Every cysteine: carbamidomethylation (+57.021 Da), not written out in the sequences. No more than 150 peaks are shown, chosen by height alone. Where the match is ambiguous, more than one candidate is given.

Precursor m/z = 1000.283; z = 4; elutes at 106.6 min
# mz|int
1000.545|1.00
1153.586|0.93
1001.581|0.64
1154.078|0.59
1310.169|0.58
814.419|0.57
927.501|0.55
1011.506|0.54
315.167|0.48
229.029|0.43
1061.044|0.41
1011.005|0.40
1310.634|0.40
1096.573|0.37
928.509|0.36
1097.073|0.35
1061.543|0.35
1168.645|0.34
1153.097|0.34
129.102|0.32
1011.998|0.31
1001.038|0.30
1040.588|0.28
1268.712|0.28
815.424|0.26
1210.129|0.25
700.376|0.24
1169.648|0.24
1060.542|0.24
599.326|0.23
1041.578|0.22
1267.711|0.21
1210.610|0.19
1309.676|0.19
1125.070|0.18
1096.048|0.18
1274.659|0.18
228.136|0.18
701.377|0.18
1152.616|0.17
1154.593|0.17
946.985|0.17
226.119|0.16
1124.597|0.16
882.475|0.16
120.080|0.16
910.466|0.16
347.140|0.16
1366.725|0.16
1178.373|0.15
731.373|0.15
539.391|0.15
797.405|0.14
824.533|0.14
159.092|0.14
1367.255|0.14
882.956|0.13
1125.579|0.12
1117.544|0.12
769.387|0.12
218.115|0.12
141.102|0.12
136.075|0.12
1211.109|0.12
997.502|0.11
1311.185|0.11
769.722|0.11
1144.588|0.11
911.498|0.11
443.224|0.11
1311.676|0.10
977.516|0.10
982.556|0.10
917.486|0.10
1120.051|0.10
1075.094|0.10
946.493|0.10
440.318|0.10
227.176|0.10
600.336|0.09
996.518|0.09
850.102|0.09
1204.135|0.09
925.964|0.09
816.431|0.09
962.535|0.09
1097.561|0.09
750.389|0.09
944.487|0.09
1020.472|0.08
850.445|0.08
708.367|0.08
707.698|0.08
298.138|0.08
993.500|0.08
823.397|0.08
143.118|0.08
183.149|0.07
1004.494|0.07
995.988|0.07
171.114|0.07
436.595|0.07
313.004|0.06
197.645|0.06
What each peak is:
218.12	y2 +QA
315.17	y3 +P
443.22	y4 +Q
599.33	y5 +R
700.38	y6 +T
814.42	y7 +N
927.50	y8 +I
1040.59	y9 +L
1168.65	y10 +Q
1267.71	y11 +V
440.32	b4
539.39	b5 +V
824.53	b7 +WV
946.49	b17^2
1011.01	b18^2 +E
1060.54	b19^2 +V
1096.05	b20^2 +A
1153.10	b22^2 +GG
1309.68	b25^2 +IEA
298.14	y3-NH3
910.47	y8-NH3
228.14	int. VAG
159.09	immonium W
701.38	y6 13C
815.42	y7 13C
816.43	y7 13C2
928.51	y8 13C
1011.51	b18^2 13C
1061.04	b19^2 13C
1061.54	b19^2 13C2
1169.65	y10 13C
1268.71	y11 13C
Suggested sequence: KVIVVWVGTNNHENTAEEVAGGIEAIVQLINTRQPQA
Confidence: confident
PTMs: none | Bonds covered: 19 of 36 | Organism: Homo sapiens

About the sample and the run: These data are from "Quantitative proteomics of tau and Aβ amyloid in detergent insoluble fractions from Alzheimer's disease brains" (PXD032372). The sample is from Homo sapiens. Experimental condition: material: frontal cortex; clinical group: Alzheimer's disease. Digestion of the proteins employed Lys-N. MS/MS on Orbitrap Eclipse, fragmentation by HCD.